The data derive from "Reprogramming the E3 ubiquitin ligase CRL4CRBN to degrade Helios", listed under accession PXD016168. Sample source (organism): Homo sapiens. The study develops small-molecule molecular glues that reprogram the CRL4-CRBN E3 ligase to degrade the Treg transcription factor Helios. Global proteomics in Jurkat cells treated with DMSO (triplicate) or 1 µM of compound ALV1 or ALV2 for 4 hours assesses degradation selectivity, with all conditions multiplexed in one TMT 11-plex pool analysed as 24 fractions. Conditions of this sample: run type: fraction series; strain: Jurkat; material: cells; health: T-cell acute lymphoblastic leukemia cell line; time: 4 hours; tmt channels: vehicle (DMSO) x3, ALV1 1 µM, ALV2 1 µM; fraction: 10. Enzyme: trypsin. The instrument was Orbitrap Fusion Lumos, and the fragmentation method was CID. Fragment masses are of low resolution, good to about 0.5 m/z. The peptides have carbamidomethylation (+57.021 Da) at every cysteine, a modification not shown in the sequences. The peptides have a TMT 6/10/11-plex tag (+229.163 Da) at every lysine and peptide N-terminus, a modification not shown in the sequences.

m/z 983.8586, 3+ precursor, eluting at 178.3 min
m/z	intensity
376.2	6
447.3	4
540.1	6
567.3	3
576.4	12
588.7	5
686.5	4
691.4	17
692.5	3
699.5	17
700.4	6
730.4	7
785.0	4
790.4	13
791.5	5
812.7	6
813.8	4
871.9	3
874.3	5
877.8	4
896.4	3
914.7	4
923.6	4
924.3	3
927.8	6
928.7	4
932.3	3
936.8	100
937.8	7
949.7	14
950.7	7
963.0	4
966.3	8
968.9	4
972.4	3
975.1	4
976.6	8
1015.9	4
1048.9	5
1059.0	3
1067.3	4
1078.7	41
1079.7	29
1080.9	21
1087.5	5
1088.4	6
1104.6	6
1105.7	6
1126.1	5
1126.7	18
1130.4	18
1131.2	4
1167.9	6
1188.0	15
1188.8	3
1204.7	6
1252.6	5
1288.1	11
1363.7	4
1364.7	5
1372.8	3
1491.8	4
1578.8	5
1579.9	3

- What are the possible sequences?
  LQLDLHEPPVSQCVQWVDEAK 99%

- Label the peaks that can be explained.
  376.2 → y1
447.3 → y2
576.4 → y3
686.5 → b10++
691.4 → y4
692.5 → y4 M+1
699.5 → b4
700.4 → b4 M+1
812.7 → b5
813.8 → b5 M+1
923.6 → b14++
936.8 → y14++
949.7 → b6
950.7 → b6 M+1
976.6 → y6
1078.7 → b7
1079.7 → b7 M+1
1104.6 → y7
1126.1 → y17++
1130.4 → b17++
1188.0 → b18++
1288.1 → b20++
1363.7 → y9
1491.8 → y10
1578.8 → y11
1579.9 → y11 M+1

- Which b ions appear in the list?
  b4, b5, b6, b7, b10, b14, b17, b18 and b20.